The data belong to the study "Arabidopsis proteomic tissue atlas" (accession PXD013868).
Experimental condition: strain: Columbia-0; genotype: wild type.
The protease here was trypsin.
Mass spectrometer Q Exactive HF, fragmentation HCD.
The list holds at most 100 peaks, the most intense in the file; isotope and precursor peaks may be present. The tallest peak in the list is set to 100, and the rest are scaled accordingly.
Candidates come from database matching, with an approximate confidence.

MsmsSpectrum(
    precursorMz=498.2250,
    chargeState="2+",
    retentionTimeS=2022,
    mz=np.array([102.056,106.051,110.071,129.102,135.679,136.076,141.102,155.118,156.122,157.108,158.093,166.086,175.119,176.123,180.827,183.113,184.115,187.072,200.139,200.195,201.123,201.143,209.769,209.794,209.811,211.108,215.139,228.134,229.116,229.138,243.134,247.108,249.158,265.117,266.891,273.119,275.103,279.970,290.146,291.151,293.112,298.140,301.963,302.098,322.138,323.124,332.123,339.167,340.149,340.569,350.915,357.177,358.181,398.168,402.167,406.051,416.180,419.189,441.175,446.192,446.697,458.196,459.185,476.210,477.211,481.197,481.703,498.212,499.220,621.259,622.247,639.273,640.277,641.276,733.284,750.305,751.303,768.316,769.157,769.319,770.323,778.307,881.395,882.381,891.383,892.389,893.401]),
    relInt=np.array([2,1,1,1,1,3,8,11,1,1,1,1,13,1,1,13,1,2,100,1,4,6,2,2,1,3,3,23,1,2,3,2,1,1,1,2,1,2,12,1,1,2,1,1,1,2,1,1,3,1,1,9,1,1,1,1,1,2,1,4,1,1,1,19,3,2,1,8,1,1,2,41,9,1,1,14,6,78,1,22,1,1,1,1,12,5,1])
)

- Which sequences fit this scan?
  1. NIEYGEDR, probability 99%

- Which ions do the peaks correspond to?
  102.056 → Imm-E
136.076 → Imm-Y
157.108 → y1-H2O
158.093 → y1-NH3
175.119 → y1
176.123 → y1 M+1
187.072 → internal-GE
200.139 → a2
201.143 → a2 M+1
211.108 → b2-NH3
215.139 → internal-IE-CO
228.134 → b2
229.138 → b2 M+1
243.134 → internal-IE
265.117 → internal-EY-CO
273.119 → y2-NH3
275.103 → internal-EY-H2O
290.146 → y2
291.151 → y2 M+1
293.112 → internal-EY
302.098 → internal-GED
339.167 → b3-H2O
340.149 → b3-NH3
357.177 → b3
358.181 → b3 M+1
419.189 → y3
458.196 → y4-H2O
459.185 → y4-NH3
476.210 → y4
477.211 → y4 M+1
621.259 → y5-H2O
622.247 → y5-NH3
639.273 → y5
640.277 → y5 M+1
641.276 → y5 M+2
750.305 → y6-H2O
751.303 → y6-H2O M+1
768.316 → y6
769.319 → y6 M+1
770.323 → y6 M+2
881.395 → y7

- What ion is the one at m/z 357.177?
  What appears at m/z 357.177 is b3, namely the first 3 residues (NIE), charge 1+.

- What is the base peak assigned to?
  At m/z 200.139 the ion is a2, which denotes the first 2 residues (NI), charge 1+, minus CO.

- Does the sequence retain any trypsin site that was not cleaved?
  No missed cleavages.